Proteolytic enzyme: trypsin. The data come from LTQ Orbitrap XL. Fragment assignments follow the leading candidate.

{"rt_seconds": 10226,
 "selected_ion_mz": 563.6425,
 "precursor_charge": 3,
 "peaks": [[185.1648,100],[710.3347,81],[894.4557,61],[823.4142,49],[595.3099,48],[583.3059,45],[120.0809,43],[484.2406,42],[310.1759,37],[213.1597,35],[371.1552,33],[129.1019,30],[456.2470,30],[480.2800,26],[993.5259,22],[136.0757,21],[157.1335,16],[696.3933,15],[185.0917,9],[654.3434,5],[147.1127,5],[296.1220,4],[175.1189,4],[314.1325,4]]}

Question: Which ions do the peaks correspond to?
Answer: {"y1-H2O": 129.1019, "immonium Y": 136.0757, "y1": 147.1127, "int. PS": 185.0917, "a2": 185.1648, "b2": 213.1597, "int. PSE-H2O": 296.1220, "y2": 310.1759, "int. PSE": 314.1325, "int. PSEG": 371.1552, "y4": 480.2800, "int. PSEGI": 484.2406, "b6": 583.3059, "y5": 595.3099, "b7": 696.3933, "y6": 710.3347, "y7": 823.4142, "y8": 894.4557, "y9": 993.5259}

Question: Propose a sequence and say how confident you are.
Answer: VLPSEGIVALDN(+0.98)GIYK
Probability correct: 0.99

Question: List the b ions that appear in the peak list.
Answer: b2, b6 and b7.